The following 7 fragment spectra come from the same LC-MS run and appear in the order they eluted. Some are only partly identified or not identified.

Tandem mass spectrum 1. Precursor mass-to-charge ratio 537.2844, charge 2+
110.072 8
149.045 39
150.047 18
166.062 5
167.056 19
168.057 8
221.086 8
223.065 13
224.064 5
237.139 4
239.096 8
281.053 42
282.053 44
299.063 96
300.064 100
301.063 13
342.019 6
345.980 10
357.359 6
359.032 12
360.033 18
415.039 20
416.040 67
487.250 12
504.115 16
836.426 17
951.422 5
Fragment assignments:
  836.426 y(7)+
  487.250 y(8)++ +H
  237.139 b(2)+ +VH
  110.072 imm. H
Putative peptide: VHSGERPYK picked at isotope +1 (prob. 35%)

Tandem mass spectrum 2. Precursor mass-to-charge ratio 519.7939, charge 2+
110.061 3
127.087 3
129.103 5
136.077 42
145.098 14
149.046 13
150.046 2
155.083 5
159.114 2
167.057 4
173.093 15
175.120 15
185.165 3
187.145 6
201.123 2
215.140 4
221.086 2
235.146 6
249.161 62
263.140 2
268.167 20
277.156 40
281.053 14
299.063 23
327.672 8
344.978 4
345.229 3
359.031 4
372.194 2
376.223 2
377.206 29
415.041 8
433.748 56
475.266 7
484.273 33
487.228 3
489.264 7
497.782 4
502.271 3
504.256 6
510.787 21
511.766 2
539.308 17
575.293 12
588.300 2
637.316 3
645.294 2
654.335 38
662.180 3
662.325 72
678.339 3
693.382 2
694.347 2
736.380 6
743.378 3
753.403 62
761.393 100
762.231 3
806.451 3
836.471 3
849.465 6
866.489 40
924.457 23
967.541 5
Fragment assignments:
  175.120 y(1)+ +R
  345.229 y(3)+ +GI
  539.308 y(4)+ +H[+57.0215]
  654.335 y(5)+ +D
  327.672 y(5)++
  753.403 y(6)+ +V
  377.206 y(6)++
  866.489 y(7)+ +L
  433.748 y(7)++
  967.541 y(8)+ +T
  484.273 y(8)++
  173.093 b(2)+ +AT
  736.380 y(6)-NH3+
  849.465 y(7)-NH3+
  475.266 y(8)-H2O++
  155.083 b(2)-H2O+
  268.167 b(3)-H2O+
  145.098 a(2)+
  510.787 parent-H2O++
  187.145 int TL-CO
  215.140 int TL
Putative peptide: ATLVDH[+57.0215]GIR (prob. 75%)

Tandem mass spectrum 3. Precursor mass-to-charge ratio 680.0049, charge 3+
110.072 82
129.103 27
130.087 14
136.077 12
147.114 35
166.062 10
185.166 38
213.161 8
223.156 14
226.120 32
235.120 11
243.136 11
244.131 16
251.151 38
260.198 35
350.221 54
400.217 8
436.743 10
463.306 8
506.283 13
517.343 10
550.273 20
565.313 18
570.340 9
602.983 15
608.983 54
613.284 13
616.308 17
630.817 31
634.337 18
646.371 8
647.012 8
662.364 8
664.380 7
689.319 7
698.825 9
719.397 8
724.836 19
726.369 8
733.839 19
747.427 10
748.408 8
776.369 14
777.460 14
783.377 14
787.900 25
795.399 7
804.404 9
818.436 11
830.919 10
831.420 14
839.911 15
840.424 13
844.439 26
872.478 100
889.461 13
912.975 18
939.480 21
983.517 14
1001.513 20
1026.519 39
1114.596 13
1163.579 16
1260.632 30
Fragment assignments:
  506.283 y(4)+
  634.337 y(5)+ +Q
  747.427 y(6)+ +I
  251.151 b(2)+ +IH
  550.273 b(5)+ +NAN
  776.369 b(7)+ +PE
  889.461 b(8)+ +L
  570.340 y(5)-CH4SO+
  223.156 a(2)+
  110.072 imm. H
Putative peptide: IHNANPELTDGQ[+0.9840]IQAM[+15.9949]LR (prob. 50%); alternatively IHNANPELTDGQIQAM[+15.9949]LR picked at isotope +1 (prob. 20%)
Either deamidation, or the instrument picked a heavier isotope.

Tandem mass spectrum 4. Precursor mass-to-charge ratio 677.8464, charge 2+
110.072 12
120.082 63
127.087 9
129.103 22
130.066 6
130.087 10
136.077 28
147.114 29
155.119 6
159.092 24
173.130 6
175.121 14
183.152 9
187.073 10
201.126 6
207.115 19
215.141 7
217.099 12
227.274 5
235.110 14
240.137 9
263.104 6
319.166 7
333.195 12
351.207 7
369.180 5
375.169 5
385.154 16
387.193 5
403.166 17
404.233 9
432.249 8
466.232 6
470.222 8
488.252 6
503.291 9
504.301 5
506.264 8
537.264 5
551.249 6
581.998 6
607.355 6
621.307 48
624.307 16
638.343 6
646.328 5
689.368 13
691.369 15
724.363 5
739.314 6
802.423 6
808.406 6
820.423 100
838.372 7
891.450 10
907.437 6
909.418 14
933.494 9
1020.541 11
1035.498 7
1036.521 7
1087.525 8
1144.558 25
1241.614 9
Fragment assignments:
  147.114 y(1)+ +K
  333.195 y(2)+ +W
  404.233 y(3)+ +A
  691.369 y(6)+ +GMV
  933.494 y(8)+ +EI
  1087.525 y(10)+ +GN[-17.0265]
  1144.558 y(11)+ +G
  1241.614 y(12)+ +P
  621.307 y(12)++
  551.249 b(6)+
  129.103 y(1)-H2O+
  130.087 y(1)-NH3+
  646.328 b(7)-H2O+
  183.152 a(2)+
  159.092 imm. W
Putative peptide: LPGGN[-17.0265]EIGMVAWK (prob. 70%)

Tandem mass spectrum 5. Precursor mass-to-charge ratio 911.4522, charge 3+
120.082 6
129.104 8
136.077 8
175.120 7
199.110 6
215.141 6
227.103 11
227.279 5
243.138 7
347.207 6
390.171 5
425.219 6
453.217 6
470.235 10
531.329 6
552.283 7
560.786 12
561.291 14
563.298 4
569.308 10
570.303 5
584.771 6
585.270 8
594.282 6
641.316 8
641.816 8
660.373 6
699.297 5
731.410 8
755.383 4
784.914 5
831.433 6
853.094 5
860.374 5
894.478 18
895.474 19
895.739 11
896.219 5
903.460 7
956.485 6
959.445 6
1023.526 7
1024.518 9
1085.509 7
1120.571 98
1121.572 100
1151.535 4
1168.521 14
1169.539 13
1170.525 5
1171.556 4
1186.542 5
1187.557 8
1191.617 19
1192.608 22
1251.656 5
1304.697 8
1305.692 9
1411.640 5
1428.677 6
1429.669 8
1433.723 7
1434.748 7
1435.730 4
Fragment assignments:
  175.120 y(1)+ +R
  1171.556 y(20)++
  594.282 b(5)+
  1169.539 b(10)+
  1151.535 b(10)-H2O+
  120.082 imm. F
Putative peptide: FLEGFDAFLELLKC[+57.0215]MQGMDPITR picked at isotope +1 (prob. 35%); alternatively PEGGGMLSEELKWASRPESMKLSGR (prob. 15%)
The fragments do not clearly separate these candidates.

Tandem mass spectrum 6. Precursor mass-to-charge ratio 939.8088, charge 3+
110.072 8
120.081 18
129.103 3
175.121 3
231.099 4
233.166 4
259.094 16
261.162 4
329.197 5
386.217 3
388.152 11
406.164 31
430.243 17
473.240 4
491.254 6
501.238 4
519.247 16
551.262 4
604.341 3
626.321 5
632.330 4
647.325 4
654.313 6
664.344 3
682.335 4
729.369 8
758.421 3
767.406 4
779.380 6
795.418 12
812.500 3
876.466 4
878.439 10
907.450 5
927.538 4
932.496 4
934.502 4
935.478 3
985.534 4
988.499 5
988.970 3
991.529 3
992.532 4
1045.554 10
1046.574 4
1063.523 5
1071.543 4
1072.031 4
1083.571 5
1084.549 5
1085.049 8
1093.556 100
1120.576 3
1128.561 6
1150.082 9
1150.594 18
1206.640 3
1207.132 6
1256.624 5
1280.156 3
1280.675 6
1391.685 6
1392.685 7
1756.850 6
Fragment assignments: no assignments
Putative peptide: none found

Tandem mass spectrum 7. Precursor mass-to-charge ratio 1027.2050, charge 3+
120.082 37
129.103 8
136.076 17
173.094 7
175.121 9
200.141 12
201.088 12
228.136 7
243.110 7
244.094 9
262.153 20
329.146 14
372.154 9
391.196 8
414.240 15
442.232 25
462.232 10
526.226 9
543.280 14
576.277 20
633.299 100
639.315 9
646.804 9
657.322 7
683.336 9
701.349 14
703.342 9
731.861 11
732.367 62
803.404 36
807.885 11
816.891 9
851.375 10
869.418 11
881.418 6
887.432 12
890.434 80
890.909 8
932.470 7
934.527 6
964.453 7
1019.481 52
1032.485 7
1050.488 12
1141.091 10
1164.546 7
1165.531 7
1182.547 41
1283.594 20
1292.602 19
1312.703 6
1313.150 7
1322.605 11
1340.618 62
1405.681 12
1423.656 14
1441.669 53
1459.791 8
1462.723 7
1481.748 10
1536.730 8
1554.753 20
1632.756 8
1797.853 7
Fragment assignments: no assignments
Putative peptide: none found

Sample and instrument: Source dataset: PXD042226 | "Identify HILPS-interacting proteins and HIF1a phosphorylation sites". In terms of species, the sample is from Homo sapiens. Conditions of this sample: material: RNA pull-down eluate; treatment: bait: biotinylated sense HILPS RNA. Enzyme used for proteolysis: trypsin. Acquisition details: instrument Q Exactive, fragmentation HCD.